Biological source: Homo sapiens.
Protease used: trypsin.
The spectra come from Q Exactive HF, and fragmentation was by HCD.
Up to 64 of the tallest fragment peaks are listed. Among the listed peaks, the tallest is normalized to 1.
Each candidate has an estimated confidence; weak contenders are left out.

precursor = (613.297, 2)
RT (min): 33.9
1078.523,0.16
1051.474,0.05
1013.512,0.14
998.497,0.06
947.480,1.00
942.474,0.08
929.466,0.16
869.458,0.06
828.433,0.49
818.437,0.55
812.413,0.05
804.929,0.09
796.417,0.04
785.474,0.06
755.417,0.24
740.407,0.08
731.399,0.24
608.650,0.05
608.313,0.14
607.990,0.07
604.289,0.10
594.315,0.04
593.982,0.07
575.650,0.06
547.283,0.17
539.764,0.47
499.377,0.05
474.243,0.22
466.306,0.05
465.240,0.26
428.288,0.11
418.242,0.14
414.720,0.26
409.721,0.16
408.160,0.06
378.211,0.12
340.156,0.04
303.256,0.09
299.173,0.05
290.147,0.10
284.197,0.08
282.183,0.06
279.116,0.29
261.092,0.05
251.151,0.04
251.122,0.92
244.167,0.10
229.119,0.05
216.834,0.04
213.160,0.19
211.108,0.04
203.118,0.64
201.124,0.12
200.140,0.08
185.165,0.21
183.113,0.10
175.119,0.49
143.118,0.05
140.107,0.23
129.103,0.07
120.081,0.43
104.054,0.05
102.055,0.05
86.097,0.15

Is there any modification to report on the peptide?
Yes, the peptide bears propionylation on K5.

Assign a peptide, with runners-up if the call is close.
FMESK(+56.03)EKDR [90%]

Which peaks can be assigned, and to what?
102.06 (E immonium) | 104.05 (M immonium) | 120.08 (F immonium) | 175.12 (y1+) | 251.12 (a2+) | 261.09 (internal ME) | 279.12 (b2+) | 290.15 (y2+) | 340.16 (b5++) | 408.16 (b3+) | 409.72 (y6++) | 418.24 (y3+) | 465.24 (y7-H2O++) | 474.24 (y7++) | 539.76 (y8++) | 547.28 (y4+) | 604.29 (p-H2O++) | 731.40 (y5+) | 818.44 (y6+) | 929.47 (y7-H2O+) | 947.48 (y7+) | 1051.47 (b8+) | 1078.52 (y8+)